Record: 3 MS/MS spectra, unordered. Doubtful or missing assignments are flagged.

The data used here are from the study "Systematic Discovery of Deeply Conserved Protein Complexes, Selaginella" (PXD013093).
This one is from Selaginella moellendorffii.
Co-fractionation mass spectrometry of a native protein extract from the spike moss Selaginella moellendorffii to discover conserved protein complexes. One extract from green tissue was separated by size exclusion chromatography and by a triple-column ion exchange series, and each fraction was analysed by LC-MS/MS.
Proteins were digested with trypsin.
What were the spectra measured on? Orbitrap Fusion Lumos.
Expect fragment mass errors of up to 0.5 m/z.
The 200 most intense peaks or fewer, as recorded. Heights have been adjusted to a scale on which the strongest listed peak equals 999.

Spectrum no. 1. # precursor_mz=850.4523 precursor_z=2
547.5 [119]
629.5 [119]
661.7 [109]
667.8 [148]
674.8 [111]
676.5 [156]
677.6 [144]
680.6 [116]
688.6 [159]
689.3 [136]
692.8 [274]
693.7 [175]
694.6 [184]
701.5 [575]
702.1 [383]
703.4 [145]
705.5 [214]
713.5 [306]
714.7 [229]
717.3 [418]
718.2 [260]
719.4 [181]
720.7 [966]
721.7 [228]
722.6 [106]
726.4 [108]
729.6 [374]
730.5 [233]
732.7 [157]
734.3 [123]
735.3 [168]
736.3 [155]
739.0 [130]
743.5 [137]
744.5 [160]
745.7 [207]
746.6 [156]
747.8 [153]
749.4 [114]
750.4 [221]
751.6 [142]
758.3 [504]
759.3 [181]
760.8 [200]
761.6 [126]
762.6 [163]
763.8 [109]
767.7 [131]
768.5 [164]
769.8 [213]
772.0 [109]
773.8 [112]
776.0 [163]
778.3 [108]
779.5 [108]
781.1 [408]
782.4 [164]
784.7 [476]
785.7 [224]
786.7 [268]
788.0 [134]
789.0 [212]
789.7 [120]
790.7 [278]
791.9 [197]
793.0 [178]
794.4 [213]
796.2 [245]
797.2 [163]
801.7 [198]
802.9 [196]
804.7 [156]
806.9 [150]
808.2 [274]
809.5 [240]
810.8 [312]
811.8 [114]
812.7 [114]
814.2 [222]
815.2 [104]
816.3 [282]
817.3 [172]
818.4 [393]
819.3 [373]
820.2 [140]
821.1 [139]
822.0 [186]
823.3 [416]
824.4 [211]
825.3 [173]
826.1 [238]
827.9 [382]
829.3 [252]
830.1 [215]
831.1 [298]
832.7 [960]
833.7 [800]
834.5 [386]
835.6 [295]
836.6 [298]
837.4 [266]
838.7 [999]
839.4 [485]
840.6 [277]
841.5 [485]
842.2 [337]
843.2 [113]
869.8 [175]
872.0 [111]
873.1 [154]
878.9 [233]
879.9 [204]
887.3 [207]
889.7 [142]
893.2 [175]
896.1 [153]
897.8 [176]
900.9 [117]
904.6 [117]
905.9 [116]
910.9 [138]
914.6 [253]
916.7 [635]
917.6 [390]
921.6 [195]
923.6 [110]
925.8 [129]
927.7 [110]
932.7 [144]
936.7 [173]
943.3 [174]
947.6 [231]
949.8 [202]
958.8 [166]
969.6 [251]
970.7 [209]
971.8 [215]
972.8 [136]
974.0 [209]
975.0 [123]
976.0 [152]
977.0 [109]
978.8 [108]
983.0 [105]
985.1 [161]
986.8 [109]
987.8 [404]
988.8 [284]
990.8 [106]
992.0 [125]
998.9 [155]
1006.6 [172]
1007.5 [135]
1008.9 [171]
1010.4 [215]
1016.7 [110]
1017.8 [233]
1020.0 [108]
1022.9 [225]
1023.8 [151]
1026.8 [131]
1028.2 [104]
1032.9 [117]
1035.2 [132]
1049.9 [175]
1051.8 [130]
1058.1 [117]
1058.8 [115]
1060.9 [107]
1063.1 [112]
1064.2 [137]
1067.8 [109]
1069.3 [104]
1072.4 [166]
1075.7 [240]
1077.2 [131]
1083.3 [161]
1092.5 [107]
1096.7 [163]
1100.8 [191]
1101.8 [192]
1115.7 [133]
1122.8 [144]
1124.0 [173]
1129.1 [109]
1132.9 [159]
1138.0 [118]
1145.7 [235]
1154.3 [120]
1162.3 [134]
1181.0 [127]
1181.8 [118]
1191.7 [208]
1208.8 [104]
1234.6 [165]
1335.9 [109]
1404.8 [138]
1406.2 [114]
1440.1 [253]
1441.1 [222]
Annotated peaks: 916.7: y8 | 987.8: y9 | 1100.8: y10 | 720.7: y13^2+ | 713.5: b6 | 784.7: b7 | 841.5: precursor-H2O^2+ | 785.7: b7 13C | 917.6: y8 13C | 988.8: y9 13C
Top candidate: IM[+15.9949]PELIAPELSDSLR
Est. probability: 0.30
Not ruled out: another sequence or form (0.70)

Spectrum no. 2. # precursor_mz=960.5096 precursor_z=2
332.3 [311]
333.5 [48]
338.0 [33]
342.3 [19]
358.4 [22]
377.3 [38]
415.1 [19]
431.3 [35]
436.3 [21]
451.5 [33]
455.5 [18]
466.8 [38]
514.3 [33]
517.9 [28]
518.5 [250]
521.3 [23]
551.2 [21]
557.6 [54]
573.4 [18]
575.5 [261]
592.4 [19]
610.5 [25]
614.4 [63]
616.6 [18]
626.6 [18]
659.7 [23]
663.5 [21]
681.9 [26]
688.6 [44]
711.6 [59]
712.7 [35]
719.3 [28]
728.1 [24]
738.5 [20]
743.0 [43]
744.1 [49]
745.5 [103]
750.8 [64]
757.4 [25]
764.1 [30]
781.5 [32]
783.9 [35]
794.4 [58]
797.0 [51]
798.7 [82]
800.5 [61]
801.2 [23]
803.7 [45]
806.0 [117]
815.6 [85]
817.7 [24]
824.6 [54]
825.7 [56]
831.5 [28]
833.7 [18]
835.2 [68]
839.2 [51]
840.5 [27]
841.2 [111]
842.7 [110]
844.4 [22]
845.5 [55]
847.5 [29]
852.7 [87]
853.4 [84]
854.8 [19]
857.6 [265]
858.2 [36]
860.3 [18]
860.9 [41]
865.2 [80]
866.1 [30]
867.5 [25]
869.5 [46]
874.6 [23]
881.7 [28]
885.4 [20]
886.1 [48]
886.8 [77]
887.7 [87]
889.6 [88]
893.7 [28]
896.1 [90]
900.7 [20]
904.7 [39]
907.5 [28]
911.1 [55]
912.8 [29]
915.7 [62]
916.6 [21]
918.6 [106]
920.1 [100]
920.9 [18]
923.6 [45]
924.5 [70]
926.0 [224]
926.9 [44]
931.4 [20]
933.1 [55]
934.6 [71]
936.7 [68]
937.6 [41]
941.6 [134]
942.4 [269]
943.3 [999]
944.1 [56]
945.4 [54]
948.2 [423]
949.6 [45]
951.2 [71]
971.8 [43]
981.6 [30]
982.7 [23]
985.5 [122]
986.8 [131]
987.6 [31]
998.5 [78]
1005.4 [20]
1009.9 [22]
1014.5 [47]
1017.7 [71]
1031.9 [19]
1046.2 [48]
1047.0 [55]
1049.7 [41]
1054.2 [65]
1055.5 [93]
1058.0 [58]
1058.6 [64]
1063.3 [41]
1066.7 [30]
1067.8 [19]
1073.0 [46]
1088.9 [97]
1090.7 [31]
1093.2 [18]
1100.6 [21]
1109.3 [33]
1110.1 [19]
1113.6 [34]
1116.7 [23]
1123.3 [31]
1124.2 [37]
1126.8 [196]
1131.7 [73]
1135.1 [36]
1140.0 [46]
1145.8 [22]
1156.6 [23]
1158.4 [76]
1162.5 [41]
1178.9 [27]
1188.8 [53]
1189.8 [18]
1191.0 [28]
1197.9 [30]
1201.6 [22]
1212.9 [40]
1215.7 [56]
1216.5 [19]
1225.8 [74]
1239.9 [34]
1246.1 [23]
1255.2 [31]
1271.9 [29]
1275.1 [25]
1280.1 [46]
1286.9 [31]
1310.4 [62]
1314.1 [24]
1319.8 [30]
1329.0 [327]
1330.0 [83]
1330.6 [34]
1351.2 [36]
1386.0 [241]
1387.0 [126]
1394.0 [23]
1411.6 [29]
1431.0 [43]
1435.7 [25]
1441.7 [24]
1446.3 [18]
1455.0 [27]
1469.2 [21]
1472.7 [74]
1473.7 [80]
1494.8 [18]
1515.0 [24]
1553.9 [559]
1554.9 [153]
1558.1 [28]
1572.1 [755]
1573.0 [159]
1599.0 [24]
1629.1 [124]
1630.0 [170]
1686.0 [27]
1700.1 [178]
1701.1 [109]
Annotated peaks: no assignments
Top candidate: no peptide assigned

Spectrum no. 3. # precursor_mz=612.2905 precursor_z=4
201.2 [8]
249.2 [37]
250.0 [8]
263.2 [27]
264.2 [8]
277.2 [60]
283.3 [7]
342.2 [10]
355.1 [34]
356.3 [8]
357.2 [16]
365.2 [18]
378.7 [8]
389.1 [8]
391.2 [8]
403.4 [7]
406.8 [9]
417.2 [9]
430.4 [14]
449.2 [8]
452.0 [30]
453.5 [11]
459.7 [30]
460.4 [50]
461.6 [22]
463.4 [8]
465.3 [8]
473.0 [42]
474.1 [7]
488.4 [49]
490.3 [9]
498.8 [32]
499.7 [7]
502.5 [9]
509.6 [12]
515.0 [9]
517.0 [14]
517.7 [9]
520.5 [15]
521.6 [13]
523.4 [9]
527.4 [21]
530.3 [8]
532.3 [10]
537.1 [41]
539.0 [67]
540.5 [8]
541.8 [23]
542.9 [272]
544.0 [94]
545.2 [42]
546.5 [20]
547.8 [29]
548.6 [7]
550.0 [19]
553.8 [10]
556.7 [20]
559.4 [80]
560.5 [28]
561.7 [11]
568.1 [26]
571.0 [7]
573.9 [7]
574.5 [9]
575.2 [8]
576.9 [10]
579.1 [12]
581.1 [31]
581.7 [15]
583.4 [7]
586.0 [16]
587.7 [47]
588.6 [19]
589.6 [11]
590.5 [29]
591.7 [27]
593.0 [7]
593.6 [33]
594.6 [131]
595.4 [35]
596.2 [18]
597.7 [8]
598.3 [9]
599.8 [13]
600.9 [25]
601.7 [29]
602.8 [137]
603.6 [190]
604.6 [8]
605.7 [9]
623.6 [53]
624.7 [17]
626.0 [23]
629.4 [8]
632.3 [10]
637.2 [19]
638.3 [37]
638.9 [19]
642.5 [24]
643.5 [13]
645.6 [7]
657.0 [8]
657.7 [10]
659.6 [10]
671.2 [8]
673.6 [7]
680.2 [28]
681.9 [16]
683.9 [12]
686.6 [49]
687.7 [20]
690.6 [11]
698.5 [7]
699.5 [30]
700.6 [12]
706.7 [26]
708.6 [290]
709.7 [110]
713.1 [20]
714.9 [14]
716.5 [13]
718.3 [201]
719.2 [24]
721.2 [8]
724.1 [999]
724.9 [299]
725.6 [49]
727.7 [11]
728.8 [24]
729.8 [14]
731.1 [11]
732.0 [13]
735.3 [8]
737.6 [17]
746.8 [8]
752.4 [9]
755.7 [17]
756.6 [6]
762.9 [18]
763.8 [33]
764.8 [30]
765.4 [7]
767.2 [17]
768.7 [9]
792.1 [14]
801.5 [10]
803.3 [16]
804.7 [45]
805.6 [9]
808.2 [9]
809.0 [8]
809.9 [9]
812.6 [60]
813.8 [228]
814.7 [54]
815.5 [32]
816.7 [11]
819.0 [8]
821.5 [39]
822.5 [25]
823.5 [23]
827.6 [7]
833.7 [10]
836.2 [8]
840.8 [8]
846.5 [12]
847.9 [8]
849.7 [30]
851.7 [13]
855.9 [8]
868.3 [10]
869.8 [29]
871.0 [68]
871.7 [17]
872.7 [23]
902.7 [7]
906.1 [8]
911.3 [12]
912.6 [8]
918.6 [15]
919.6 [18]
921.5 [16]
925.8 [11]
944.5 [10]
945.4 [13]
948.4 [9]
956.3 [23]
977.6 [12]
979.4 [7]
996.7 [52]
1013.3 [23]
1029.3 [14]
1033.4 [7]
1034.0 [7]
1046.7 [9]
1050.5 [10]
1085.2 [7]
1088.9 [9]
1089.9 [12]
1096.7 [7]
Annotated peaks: 594.6: y10^2+
Top candidate: [-17.0265]-QSLDQEQYLLGDKEPGDDERK
Est. probability: 0.35
Not ruled out: another sequence or form (0.65)